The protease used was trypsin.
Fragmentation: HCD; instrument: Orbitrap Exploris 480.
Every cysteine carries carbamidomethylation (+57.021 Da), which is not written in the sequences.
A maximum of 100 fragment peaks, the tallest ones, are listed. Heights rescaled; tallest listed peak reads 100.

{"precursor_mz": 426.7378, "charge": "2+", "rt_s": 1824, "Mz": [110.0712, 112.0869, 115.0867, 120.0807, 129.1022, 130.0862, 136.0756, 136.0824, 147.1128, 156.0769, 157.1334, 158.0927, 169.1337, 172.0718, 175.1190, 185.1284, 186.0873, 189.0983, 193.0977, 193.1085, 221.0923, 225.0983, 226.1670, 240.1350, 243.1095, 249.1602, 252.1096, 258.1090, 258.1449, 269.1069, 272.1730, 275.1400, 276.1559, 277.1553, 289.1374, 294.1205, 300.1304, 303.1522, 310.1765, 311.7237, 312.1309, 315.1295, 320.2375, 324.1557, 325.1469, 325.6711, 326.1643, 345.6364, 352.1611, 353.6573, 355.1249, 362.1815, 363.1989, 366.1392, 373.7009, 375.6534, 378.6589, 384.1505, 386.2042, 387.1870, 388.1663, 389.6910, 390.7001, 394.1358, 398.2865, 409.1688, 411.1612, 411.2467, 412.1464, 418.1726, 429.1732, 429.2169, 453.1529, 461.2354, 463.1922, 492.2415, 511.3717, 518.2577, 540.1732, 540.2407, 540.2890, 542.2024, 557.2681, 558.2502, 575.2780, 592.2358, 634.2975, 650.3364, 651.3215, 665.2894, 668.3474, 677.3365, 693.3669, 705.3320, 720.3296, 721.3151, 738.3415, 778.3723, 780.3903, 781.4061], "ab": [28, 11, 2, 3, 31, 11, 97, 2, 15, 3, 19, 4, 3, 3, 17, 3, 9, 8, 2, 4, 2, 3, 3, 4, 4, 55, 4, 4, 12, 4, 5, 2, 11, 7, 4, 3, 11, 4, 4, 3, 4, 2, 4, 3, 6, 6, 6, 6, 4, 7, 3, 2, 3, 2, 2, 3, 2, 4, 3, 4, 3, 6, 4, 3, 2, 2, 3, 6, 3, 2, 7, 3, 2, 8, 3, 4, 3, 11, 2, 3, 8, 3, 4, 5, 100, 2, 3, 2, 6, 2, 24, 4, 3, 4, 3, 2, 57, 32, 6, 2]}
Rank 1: AIQEHVR (confidence 0.85); or anything else (confidence 0.15)
Modifications: none | Chemical formula: C36H61N13O11 | Theoretical neutral mass: 851.4613 Da | Error: -0.4 ppm | Explained intensity: 16% | Bonds covered: 4 of 6 | Precursor neutral mass: 851.461 Da | Order taken from the database: A1-I2, H5-V6
Assigned peaks:
- 175.1190: y1
- 411.2467: y3
- 540.2890: y4
- 668.3474: y5
- 185.1284: b2
- 158.0927: y1-NH3
- 650.3364: y5-H2O
- 651.3215: y5-NH3
- 325.6711: y5-H2O^2+
- 326.1643: y5-NH3^2+
- 157.1334: a2
- 110.0712: H immonium
- 112.0869: R-NH3 immonium